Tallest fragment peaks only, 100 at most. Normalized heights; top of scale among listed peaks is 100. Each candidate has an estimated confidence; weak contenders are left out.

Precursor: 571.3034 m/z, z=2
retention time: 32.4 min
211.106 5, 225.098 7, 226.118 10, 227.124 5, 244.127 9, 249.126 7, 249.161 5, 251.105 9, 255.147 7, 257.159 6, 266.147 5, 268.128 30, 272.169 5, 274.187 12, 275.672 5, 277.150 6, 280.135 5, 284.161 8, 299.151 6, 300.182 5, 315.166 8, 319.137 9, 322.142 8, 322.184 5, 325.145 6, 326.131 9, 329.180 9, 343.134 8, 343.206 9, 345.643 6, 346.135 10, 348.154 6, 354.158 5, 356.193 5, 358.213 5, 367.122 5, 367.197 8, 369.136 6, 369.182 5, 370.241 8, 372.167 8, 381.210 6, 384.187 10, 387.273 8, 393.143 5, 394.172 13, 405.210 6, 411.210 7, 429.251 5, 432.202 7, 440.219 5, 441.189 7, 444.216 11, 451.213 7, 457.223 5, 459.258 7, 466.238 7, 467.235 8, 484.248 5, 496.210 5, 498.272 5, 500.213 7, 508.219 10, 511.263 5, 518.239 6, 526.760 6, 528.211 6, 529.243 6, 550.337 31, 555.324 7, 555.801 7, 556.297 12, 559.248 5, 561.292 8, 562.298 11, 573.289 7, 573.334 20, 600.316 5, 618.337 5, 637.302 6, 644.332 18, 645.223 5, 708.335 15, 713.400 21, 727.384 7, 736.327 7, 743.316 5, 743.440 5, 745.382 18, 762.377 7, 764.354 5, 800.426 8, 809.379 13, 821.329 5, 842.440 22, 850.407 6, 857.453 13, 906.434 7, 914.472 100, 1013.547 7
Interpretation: QVGGSYYIVR, probability 99%
Precursor mass error: -0.4 ppm; Measured neutral mass: 1140.592 Da
Fragment ions:
y8+ 914.472
y4+ 550.337
b3-NH3+ 268.128
y5+ 713.400
y7+ 857.453
y2+ 274.187
precursor-H2O++ 562.298
y6+ 800.426
y3+ 387.273
y3-NH3+ 370.241
y9+ 1013.547
b4-NH3+ 325.145
b8-H2O+ 850.407
a3+ 257.159
b2-NH3+ 211.106
internal YYI 440.219
y9-H2O++ 498.272

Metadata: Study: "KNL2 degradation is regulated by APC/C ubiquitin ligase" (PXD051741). Sample: Arabidopsis thaliana. Sample conditions: extract: IgG bead affinity purification, in-gel tryptic digest. Cleaved with trypsin. Instrument = maXis.